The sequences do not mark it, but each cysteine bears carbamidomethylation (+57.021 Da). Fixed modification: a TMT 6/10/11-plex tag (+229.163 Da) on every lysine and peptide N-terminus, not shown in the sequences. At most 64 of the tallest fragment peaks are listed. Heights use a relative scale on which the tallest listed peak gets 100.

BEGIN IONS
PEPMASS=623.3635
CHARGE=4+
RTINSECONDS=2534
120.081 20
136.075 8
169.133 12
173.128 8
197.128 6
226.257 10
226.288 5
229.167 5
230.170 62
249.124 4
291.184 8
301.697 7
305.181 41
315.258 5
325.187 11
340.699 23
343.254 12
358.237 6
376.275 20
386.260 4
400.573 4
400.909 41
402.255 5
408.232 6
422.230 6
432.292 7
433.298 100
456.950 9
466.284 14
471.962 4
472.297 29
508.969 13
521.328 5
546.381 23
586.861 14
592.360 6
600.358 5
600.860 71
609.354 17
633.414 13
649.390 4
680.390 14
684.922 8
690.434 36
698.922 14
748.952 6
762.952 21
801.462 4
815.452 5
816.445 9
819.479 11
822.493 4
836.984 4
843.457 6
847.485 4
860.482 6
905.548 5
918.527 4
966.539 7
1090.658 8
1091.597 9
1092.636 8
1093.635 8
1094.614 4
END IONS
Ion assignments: 120.08 (immonium F), 136.08 (immonium Y), 169.13 (int(PV-CO)), 197.13 (int(PV)), 230.17 (cleaved tag), 305.18 (b3 2+), 315.26 (a1), 325.19 (int(PVQ)), 340.70 (b4 2+), 343.25 (b1), 376.28 (y1), 400.91 (b6 3+), 422.23 (b5 2+), 433.30 (y2), 466.28 (b8 3+), 472.30 (b2), 508.97 (b9 3+), 521.33 (int(YK)), 546.38 (y3), 600.86 (b6 2+), 609.35 (b3), 633.41 (y4), 649.39 (b7 2+), 680.39 (b4), 690.43 (y5), 698.92 (b8 2+), 762.95 (b9 2+), 801.46 (y6-H2O), 819.48 (y6), 843.46 (b5), 966.54 (y7), 1094.61 (y8)
Putative peptide: LEHAYKPVQFEGSLGK
Probability correct: 99%
PTMs: only the fixed ones | Molecular formula: C107[13C]12H187N24[15N]3O30 | Intensity explained: 77% | Bond coverage: 15 of 15 | From protein: Protein PAT1 homolog 1 (PATL1, Q86TB9) | Location: 469-484 | Taxon: Homo sapiens | Order taken from the database: none

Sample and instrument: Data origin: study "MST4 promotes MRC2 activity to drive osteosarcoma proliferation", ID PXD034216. Origin (species): Homo sapiens. Conditions of this sample: strain: SaOS-2; material: osteosarcoma cells; tmt mix: MST4 overexpression and empty vector control, three replicates each. Protease for the digest: trypsin. Instrument: Orbitrap Fusion; fragmentation: HCD.